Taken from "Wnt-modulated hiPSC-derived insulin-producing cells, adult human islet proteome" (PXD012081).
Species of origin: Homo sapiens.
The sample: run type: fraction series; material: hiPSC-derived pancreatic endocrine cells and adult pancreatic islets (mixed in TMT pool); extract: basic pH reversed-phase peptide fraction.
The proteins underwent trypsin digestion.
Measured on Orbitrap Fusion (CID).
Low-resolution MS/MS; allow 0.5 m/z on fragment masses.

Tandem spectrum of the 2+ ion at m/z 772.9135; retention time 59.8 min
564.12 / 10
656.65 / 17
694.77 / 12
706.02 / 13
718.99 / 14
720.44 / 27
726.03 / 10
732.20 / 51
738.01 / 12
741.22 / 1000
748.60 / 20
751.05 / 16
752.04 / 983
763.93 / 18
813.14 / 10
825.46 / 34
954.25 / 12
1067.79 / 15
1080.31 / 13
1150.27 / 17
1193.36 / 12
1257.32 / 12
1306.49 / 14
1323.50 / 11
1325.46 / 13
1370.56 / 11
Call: [+229.1629]-TM[+15.9949]LESSSYLIR - 90%
Mods: a TMT 6/10/11-plex tag on the N-terminus and oxidation on M2
Precursor mass error: +0.4 ppm
Explained intensity: 1%
Bonds covered: 1 of 10
From protein: Talin-2 (TLN2, Q9Y4G6)
Taxon: Homo sapiens
Observed mass: 1543.812 Da
Order not fixed by the main ion series: T1-E4, S5-R11
Labelled peaks: 825.46 [y7]